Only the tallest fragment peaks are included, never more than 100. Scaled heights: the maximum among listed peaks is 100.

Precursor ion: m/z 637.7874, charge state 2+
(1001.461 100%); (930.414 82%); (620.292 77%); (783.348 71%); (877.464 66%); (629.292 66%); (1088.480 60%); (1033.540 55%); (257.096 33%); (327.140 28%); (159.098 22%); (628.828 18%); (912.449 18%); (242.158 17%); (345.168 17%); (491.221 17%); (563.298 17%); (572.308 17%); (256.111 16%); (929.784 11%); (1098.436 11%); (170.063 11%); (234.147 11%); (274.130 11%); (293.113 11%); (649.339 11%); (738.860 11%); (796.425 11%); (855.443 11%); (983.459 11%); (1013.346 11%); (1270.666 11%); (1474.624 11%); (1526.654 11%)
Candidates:
#1 WSAFYEEQSK | almost certain
Modified residues: none
Calculated mass: 1273.5615 Da
Error: -1.0 ppm
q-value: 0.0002
Neutral mass: 1273.560 Da
Order not fixed by the main ion series: E6-Q8, S9-K10
Marked peaks: 234.147 = y2 +SK, 620.292 = y5 +EEQ, 783.348 = y6 +Y, 930.414 = y7 +F, 1001.461 = y8 +A, 1088.480 = y9 +S, 983.459 = y8-18, 256.111 = b2-18, 327.140 = b3-18, 293.113 = int YE

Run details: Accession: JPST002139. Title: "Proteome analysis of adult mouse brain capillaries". Source species: Mus musculus. Sample conditions: time: adult. Proteins were cut into peptides with trypsin. The data come from TripleTOF 5600.